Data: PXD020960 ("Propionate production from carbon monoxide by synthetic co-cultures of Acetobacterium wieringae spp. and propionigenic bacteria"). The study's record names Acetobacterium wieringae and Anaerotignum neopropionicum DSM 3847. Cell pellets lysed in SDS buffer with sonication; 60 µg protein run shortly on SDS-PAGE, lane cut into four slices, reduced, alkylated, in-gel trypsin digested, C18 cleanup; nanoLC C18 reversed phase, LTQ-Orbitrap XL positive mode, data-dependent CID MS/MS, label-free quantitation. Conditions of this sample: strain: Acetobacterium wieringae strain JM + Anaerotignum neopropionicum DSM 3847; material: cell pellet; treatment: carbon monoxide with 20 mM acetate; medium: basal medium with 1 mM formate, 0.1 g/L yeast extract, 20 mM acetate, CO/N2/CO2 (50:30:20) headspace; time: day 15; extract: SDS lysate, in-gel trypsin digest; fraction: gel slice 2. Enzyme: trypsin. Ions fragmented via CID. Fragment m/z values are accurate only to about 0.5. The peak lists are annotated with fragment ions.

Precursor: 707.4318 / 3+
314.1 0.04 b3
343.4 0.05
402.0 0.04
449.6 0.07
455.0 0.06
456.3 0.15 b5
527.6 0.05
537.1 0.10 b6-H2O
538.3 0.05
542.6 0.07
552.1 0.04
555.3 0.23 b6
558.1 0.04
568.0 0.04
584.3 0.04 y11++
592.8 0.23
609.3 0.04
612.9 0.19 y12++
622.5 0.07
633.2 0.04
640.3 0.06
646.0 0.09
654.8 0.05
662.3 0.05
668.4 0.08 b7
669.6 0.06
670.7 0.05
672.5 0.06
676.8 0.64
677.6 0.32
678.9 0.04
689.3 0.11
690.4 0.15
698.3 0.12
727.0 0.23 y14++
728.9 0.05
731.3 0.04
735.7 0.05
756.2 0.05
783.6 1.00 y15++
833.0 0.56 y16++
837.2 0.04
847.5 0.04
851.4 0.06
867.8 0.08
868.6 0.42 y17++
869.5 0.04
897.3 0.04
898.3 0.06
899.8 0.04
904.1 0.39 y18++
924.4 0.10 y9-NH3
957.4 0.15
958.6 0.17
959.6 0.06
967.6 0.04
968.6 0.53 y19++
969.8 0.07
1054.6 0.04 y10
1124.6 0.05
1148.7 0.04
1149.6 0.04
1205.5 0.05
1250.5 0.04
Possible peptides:
1. ALEAAVIDLGIIAGQKPVITK (99%)
Modified residues: none; Elemental formula: C97H170N24O28; Monoisotopic mass: 2119.2616 Da; Mass error: +5.6 ppm; Explained intensity: 51%; Protein: Large ribosomal subunit protein uL5 (rplE, A0A1F2PKA6); Taxon: Acetobacterium wieringae; Order not fixed by the main ion series: A1-L2, D8-L9, I12-K21